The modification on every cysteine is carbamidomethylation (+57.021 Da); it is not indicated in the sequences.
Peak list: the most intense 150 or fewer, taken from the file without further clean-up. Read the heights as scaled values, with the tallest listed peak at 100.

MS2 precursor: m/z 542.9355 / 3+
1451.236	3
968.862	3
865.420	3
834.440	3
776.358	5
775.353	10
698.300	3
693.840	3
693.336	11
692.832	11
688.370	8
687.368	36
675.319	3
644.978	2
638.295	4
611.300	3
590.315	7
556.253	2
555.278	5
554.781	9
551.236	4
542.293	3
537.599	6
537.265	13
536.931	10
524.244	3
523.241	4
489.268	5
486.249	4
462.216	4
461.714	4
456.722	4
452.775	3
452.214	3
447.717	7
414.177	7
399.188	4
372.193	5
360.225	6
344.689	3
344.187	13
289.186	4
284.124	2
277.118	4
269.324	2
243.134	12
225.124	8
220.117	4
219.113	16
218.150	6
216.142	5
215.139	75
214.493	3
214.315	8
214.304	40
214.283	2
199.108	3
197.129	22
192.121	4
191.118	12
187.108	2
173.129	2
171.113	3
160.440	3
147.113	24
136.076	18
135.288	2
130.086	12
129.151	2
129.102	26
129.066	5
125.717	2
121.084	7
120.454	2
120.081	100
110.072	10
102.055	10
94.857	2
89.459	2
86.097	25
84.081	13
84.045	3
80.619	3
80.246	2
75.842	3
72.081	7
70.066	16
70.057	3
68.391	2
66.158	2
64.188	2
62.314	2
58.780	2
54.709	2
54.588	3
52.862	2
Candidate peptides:
#1 EIFEHHFPTEAAAK (99%)
Elemental formula: C75H107N19O22
Monoisotopic mass: 1625.7838 Da
Mass error: +0.5 ppm
Matched intensity: 70%
Species: Cryptococcus neoformans
Observed mass: 1625.785 Da
Explained peaks:
70.066,imm. P
84.045,imm. E-H2O
84.081,imm. K-NH3
86.097,imm. L/I
102.055,a1
110.072,imm. H
120.081,imm. F
121.084,imm. F 13C
129.102,y1-H2O
130.086,y1-NH3
147.113,y1
171.113,int PT-CO
199.108,int PT
215.139,a2
216.142,a2 13C
218.150,y2
225.124,b2-H2O
243.134,b2
277.118,int FE
289.186,y3
344.187,y7 2+
344.689,y7 2+ 13C
360.225,y4
372.193,b3-H2O
399.188,int PTEA
414.177,int FEH
461.714,b7-H2O 2+
462.216,b7-H2O 2+ 13C
486.249,y9 2+
489.268,y5
536.931,prec-H2O 3+
537.265,prec-NH3 3+
537.599,prec-NH3 3+ 13C
551.236,int FEHH
554.781,y10 2+
555.278,y10 2+ 13C
590.315,y6
638.295,b5-H2O
687.368,y7
688.370,y7 13C
692.832,y12 2+
693.336,y12 2+ 13C
693.840,y12 2+ 13C2
775.353,b6-H2O
776.358,b6-H2O 13C
834.440,y8

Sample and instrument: Sample source (organism): Cryptococcus neoformans VNI. The proteins underwent trypsin digestion. What were the spectra measured on? Q Exactive HF.